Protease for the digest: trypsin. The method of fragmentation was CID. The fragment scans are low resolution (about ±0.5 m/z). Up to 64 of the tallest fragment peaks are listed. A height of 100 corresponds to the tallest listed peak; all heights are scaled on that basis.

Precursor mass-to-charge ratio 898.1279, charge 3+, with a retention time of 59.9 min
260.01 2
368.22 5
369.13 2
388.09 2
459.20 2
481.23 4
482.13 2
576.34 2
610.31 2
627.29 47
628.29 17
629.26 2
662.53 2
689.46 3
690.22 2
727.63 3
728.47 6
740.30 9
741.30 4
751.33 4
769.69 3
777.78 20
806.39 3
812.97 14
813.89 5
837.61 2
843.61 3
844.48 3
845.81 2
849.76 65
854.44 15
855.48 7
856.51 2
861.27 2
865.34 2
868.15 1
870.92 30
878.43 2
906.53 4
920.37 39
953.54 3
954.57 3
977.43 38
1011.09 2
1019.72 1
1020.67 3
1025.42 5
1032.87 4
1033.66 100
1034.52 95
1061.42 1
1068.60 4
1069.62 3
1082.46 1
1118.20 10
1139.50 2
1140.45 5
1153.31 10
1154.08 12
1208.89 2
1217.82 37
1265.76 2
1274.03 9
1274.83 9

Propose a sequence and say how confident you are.
(tmt)-LQVEHPC(cam)TEMVADVNLPAAQLQ
P(correct): 99%

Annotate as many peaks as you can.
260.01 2 n/a
368.22 5 n/a
369.13 2 n/a
388.09 2 n/a
459.20 2 n/a
481.23 4 n/a
482.13 2 n/a
576.34 2 n/a
610.31 2 n/a
627.29 47 y6+
628.29 17 y6+ isotope
629.26 2 n/a
662.53 2 n/a
689.46 3 n/a
690.22 2 n/a
727.63 3 n/a
728.47 6 n/a
740.30 9 y7+
741.30 4 y7+ isotope
751.33 4 n/a
769.69 3 n/a
777.78 20 b11++
806.39 3 n/a
812.97 14 b12++
813.89 5 n/a
837.61 2 n/a
843.61 3 n/a
844.48 3 n/a
845.81 2 n/a
849.76 65 n/a
854.44 15 y8+
855.48 7 y8+ isotope
856.51 2 n/a
861.27 2 n/a
865.34 2 n/a
868.15 1 n/a
870.92 30 n/a
878.43 2 n/a
906.53 4 n/a
920.37 39 b14++
953.54 3 y9+
954.57 3 n/a
977.43 38 b15++
1011.09 2 n/a
1019.72 1 n/a
1020.67 3 n/a
1025.42 5 n/a
1032.87 4 n/a
1033.66 100 b16++
1034.52 95 n/a
1061.42 1 n/a
1068.60 4 y10+
1069.62 3 y10+ isotope
1082.46 1 n/a
1118.20 10 n/a
1139.50 2 n/a
1140.45 5 n/a
1153.31 10 b19++
1154.08 12 n/a
1208.89 2 n/a
1217.82 37 n/a
1265.76 2 n/a
1274.03 9 b21++
1274.83 9 n/a

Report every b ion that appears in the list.
b11, b12, b14, b15, b16, b19 and b21.